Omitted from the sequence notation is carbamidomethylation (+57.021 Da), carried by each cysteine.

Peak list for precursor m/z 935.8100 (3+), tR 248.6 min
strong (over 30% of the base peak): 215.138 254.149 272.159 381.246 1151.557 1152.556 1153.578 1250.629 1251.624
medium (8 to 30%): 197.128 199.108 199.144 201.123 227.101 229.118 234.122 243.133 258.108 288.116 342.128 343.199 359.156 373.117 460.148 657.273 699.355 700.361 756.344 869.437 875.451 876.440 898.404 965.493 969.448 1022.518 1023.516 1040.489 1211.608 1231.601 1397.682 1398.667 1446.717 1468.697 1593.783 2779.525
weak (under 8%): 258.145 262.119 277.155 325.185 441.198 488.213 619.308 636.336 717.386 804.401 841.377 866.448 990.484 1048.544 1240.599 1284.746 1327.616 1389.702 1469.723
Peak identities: 717.386 y6+ | 804.401 y7+ +S | 875.451 y8+ +A | 1022.518 y9+ +F | 1151.557 y10+ +Q(+0.98) | 1250.629 y11+ +V | 1397.682 y12+ +F | 699.355 y12++ | 215.138 b2+ +TL | 258.145 y2-H2O+ | 700.361 y6-NH3+ | 869.437 y16-H2O++ | 990.484 y18-NH3++ | 197.128 b2-H2O+ | 254.149 int ITG-H2O | 258.108 int GEA | 272.159 int ITG | 342.128 int DPE | 359.156 int TGEA | 441.198 int VDPE | 1023.516 y9+ iso1 | 1152.556 y10+ iso1 | 1251.624 y11+ iso1
Leading candidate: TLPVDPEGKITGEAFVQ(+0.98)FASQELAEK [high, 90%]
Modifications: deamidation on Q17
Molecular formula: C126H197N29O43
Calculated monoisotopic mass: 2804.4120 Da
Error: -1.4 ppm
Protein: Heterogeneous nuclear ribonucleoprotein F (HNRNPF, P52597)
Location: 142-167
Taxon: Homo sapiens
Neutral mass: 2804.408 Da
Order not shown by the fragments: T1-L2, P3-A14, Q21-K26

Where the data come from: organism=Homo sapiens. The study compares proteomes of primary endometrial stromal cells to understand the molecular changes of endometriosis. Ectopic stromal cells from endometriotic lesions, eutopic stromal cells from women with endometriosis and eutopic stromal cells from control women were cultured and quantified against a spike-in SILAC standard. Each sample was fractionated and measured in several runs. Sample conditions: material: eutopic endometrial stromal cells; clinical group: control (no endometriosis); method: SILAC spike-in standard, Q Exactive LC-MS/MS. The method of fragmentation was HCD.